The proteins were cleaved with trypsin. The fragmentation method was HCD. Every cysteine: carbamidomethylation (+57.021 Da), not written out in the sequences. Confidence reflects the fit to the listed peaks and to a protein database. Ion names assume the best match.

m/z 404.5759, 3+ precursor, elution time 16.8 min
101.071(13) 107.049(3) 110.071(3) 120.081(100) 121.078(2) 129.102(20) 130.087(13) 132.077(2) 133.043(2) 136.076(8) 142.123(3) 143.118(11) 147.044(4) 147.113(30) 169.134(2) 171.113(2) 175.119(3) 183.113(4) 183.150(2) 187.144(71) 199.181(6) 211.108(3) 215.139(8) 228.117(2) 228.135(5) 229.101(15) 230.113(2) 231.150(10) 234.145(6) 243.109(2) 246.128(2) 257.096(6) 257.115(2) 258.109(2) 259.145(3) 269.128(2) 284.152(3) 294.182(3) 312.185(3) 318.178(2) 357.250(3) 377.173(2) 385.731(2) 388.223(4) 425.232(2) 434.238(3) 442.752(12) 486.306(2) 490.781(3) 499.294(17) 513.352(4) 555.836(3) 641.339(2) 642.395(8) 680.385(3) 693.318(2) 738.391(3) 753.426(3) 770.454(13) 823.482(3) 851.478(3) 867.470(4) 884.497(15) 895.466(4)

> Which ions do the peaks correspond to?
147.113 → y1
357.250 → y3
513.352 → y4
642.395 → y5
770.454 → y6
385.731 → y6++
884.497 → y7
442.752 → y7++
499.294 → y8++
555.836 → y9++
215.139 → b2
129.102 → y1-H2O
130.087 → y1-NH3
753.426 → y6-NH3
867.470 → y7-NH3
434.238 → y7-NH3++
490.781 → y8-NH3++
187.144 → a2
228.135 → internal-LN
230.113 → internal-QE-CO
243.109 → internal-NQ
258.109 → internal-QE
101.071 → immonium Q

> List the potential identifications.
TLLNQERPIK - 0.99

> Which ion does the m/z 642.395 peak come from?
m/z 642.395 is labelled y5, which refers to the last 5 residues (ERPIK), charge 1+.

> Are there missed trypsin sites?
Missed sites: 0.

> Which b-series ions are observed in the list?
b2.